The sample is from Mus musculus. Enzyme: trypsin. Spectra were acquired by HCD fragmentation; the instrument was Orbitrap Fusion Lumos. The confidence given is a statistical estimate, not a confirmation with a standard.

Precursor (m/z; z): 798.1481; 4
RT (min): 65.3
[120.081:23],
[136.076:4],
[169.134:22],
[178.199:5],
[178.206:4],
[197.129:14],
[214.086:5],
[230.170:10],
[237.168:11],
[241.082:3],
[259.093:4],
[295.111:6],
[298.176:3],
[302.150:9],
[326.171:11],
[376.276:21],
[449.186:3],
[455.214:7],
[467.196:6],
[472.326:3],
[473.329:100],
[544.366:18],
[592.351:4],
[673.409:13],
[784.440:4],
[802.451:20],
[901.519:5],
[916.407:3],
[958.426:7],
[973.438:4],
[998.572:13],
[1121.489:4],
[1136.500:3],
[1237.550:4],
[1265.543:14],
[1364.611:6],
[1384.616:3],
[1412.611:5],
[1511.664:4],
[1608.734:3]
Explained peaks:
m/z 376.276: y(1)
m/z 473.329: y(2)
m/z 237.168: y(2)^2
m/z 544.366: y(3)
m/z 673.409: y(4)
m/z 802.451: y(5)
m/z 901.519: y(6)
m/z 998.572: y(7)
m/z 467.196: b(4)
m/z 784.440: y(5)-H2O
m/z 302.150: b(3)-H2O
m/z 449.186: b(4)-H2O
m/z 169.134: PV-CO internal
m/z 197.129: PV internal
m/z 241.082: EE-H2O internal
m/z 259.093: EE internal
m/z 295.111: FM[+15.9949] internal
m/z 298.176: TPV internal
m/z 326.171: PVE internal
m/z 455.214: PVEE internal
m/z 120.081: Imm-F
m/z 136.076: Imm-Y
m/z 230.170: whole tag
Top hit: ATFM[+15.9949]VGSYGPRPEEYEFLTPVEEAPK[+229.1629]
Certainty: 0.90
Modified residues: oxidation on M4 and a TMT 6/10/11-plex tag on K26
Calculated mass: 3188.5579 Da
Mass error: +1.7 ppm
Share of listed intensity explained: 80%
Backbone bonds with an ion: 8 of 25
Observed mass: 3188.563 Da
Residues the ladder does not order: A1-M4, V5-T19